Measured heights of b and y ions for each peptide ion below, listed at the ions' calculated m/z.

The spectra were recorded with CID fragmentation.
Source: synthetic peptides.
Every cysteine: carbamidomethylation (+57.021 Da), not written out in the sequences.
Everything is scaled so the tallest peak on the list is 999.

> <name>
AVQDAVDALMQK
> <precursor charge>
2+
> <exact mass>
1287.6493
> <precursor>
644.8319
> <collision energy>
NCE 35
m/z,rel_int,Annotation
299.171,71,b(3)
406.212,500,y(3)
414.198,143,b(4)
485.235,357,b(5)
519.296,357,y(4)
559.779,999,y(10)(2+)
584.304,428,b(6)
590.333,214,y(5)
609.313,143,y(11)(2+)
699.331,143,b(7)
705.360,714,y(6)
770.368,214,b(8)
804.428,571,y(7)
875.466,143,y(8)
883.452,357,b(9)
990.492,285,y(9)
1014.492,143,b(10)
1118.551,71,y(10)
1142.551,143,b(11)

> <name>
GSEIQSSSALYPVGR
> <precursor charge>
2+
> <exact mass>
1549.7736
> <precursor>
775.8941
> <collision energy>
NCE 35
m/z,rel_int,Annotation
232.140,20,y(2)
274.103,10,b(3)
387.187,20,b(4)
388.227,10,y(7)(2+)
428.262,999,y(4)
515.246,40,b(5)
591.325,470,y(5)
602.278,30,b(6)
639.346,40,y(12)(2+)
689.310,50,b(7)
703.867,20,y(13)(2+)
704.409,130,y(6)
847.379,60,b(9)
862.478,90,y(8)
949.510,50,y(9)
960.463,250,b(10)
1036.542,130,y(10)
1123.527,629,b(11)
1164.601,60,y(11)
1319.648,60,b(13)
1376.669,10,b(14)

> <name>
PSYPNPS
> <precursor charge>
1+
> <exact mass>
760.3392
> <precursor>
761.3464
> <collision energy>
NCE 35
m/z,rel_int,Annotation
317.146,30,y(3)
348.155,50,b(3)
414.198,999,y(4)
445.208,50,b(4)
559.251,500,b(5)
577.262,420,y(5)
656.304,70,b(6)
664.294,20,y(6)